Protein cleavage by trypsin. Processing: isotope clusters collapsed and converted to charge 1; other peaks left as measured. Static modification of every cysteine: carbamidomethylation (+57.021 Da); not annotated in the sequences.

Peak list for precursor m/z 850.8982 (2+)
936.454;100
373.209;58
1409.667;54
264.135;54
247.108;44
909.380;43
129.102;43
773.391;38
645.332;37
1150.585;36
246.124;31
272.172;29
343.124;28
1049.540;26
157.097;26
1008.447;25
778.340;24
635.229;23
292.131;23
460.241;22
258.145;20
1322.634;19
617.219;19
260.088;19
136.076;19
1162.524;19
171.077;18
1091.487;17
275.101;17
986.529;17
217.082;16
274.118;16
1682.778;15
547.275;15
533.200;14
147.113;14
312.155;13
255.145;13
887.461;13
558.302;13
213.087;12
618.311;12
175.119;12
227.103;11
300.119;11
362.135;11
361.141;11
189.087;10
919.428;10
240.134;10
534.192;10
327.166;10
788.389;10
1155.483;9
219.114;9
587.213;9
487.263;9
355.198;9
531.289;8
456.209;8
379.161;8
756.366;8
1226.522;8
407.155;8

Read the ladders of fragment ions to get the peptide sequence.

The precursor has m/z 850.8982 and charge 2+, which gives a neutral mass of 1699.782 Da.

y-ion series, C-terminus onward, starting at 19.018 (water plus a proton):
y1 175.119: +156.101 = R
y2 272.172: +97.053 = P
y4 487.263: +215.091 = a gap consistent with N + T, or Q + S
y5 558.302: +71.039 = A
y6 645.332: +87.030 = S
y7 773.391: +128.059 = Q
y8 936.454: +163.063 = Y
y9 1049.540: +113.086 = L/I
y10 1150.585: +101.045 = T
y12 1322.634: +172.049 = a gap consistent with D + G
y13 1409.667: +87.033 = S
Difference between MH+ and the last y ion: 291.12 = a gap consistent with Q + Y

Start at 1.007 (a proton) and follow the b series from the N-terminus:
b2 292.131: +291.124 = a gap consistent with Q + Y
b3 379.161: +87.030 = S

Partial sequence: <291.124>S<172.049>TLYQSA<215.091>PR. L = Leu or Ile.

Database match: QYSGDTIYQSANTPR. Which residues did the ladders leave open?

QY accounts for the 291.124 gap (calc. 291.122).
GD accounts for the 172.049 gap (calc. 172.048).
NT accounts for the 215.091 gap (calc. 215.091).
Total: 1699.780 Da calculated, 1699.782 Da from the precursor.

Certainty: 0.99
Peak annotations:
Y immonium	136.076
y1	175.119
internal-DT-CO	189.087
internal-DT	217.082
y2-NH3	255.145
internal-SGD	260.088
a2	264.135
y2	272.172
b2-H2O	274.118
b2-NH3	275.101
b2	292.131
b3-NH3	362.135
b3	379.161
y4	487.263
b5-H2O	533.200
y5	558.302
b6-NH3	635.229
y6	645.332
y7-NH3	756.366
y7	773.391
y8-NH3	919.428
y8	936.454
y9	1049.540
y10	1150.585
y12	1322.634
y13	1409.667